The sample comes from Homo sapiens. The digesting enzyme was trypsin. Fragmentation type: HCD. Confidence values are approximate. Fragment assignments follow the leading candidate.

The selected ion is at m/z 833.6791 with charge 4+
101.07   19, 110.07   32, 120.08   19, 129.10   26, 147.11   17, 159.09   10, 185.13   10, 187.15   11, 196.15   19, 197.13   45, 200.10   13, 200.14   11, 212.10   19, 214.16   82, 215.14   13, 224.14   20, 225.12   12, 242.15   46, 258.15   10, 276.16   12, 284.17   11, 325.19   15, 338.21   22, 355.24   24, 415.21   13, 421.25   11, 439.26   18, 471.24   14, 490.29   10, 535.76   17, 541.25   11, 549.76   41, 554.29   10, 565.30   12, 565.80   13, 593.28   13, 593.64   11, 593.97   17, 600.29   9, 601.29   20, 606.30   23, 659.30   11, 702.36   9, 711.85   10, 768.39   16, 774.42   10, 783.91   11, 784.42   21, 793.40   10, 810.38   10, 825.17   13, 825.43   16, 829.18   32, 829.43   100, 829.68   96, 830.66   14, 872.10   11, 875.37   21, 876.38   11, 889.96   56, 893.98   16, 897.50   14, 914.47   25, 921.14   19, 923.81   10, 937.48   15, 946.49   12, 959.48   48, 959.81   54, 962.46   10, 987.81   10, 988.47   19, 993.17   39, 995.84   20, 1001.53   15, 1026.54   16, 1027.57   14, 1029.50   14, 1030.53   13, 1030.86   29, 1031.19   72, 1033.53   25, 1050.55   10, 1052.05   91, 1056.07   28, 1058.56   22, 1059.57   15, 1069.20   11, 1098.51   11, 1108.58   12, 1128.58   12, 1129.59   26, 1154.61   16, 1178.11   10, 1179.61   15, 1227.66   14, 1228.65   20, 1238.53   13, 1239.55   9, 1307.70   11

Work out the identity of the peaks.
y1	147.11
y2	276.16
y4	490.29
y6	774.42
y7	937.48
y8	1050.55
y9	1179.61
y10	1307.70
y13²⁺	783.91
y15²⁺	889.96
y15³⁺	593.64
y16²⁺	946.49
y18²⁺	1052.05
y19²⁺	1108.58
y21²⁺	1227.66
y22³⁺	872.10
y23³⁺	921.14
y24³⁺	959.48
y25³⁺	993.17
y26³⁺	1030.86
b2	242.15
b3	355.24
y1-H2O	129.10
y2-H2O	258.15
y8-NH3	1033.53
b2-H2O	224.14
b2-NH3	225.12
b3-NH3	338.21
b4-NH3	439.26
b5-NH3	554.29
b9-H2O	1098.51
b9-H2O²⁺	549.76
b10-H2O²⁺	606.30
b12-H2O²⁺	711.85
b13-H2O²⁺	768.39
a1	101.07
a2	214.16
precursor-H2O⁴⁺	829.18
precursor-NH3⁴⁺	829.43
internal LT-CO	187.15
internal LT-H2O	197.13
internal AK	200.14
internal PN	212.10
internal LT	215.14
internal LPN	325.19
H immonium	110.07
F immonium	120.08
y15³⁺ 13C	593.97
y13²⁺ 13C	784.42
precursor-NH3⁴⁺ 13C	829.68
y26³⁺ 13C	1031.19

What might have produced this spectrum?
QLLTDFC(+57.02)THLPNLPDSTAKEIYHFTLEK
Estimated confidence: 99%

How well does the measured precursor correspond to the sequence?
+8.3 ppm, based on a calculated m/z of 833.6721.

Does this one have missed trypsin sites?
The count is 1, after K19.

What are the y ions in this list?
y1, y2, y4, y6, y7, y8, y9, y10, y13, y15, y16, y18, y19, y21, y22, y23, y24, y25 and y26.